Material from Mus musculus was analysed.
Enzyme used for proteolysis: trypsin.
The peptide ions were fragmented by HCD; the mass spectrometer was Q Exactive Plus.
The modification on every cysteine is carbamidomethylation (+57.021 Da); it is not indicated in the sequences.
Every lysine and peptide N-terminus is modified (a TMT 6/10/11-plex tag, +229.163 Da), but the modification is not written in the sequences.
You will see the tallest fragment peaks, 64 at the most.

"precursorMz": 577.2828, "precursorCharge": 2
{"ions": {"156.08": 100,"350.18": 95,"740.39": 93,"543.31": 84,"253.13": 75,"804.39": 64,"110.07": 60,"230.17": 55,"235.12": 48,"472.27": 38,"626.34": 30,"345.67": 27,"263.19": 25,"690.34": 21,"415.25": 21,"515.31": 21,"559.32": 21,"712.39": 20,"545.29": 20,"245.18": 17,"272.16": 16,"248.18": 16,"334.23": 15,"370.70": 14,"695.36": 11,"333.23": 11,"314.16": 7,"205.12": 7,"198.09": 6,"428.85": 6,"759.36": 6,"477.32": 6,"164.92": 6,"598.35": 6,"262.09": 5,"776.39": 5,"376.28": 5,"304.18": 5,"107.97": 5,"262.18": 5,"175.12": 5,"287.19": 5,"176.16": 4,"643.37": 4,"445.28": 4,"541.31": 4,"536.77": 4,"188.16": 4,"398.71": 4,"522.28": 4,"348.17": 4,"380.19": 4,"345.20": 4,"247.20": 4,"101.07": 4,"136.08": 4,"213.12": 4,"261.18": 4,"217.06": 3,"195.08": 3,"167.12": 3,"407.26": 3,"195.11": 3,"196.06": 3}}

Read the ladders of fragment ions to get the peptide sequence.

The precursor ion (m/z 577.2828, charge 2+) has a neutral mass of 1152.551 Da.

The y series is read from the C-terminus and starts from water plus a proton (19.018):
y1 156.08: +137.06 = H
y2 253.13: +97.05 = P
y3 350.18: +97.05 = P
How far from the last y ion to MH+? 803.38 = a gap, not read here

b series, reading in from the N-terminus, initial value a proton (1.007):
b1 287.19: +286.18 = G with the terminal +229.16
b2 415.25: +128.06 = Q
b3 472.27: +57.02 = G
b4 543.31: +71.04 = A
b5 690.34: +147.03 = M(+15.99)
b6 804.39: +114.05 = N
Gap between the last b ion and the whole peptide (MH+, less water): 331.16 = a gap, not read here

Peptide matched to the spectrum: GQGAM[+15.9949]NPPH, computed mass 1152.555 Da.

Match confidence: confident, 99%
Assigned peaks: 101.07 is Q immonium, 110.07 is H immonium, 156.08 is y1+, 167.12 is internal PP-CO, 195.11 is internal PP, 230.17 is whole tag, 235.12 is y2-H2O+, 253.13 is y2+, 262.09 is internal M[+15.9949]N, 287.19 is b1+, 350.18 is y3+, 415.25 is b2+, 472.27 is b3+, 515.31 is a4+, 543.31 is b4+, 545.29 is precursor-CH4SO++, 626.34 is b5-CH4SO+, 690.34 is b5+, 740.39 is b6-CH4SO+, 776.39 is a6+, 804.39 is b6+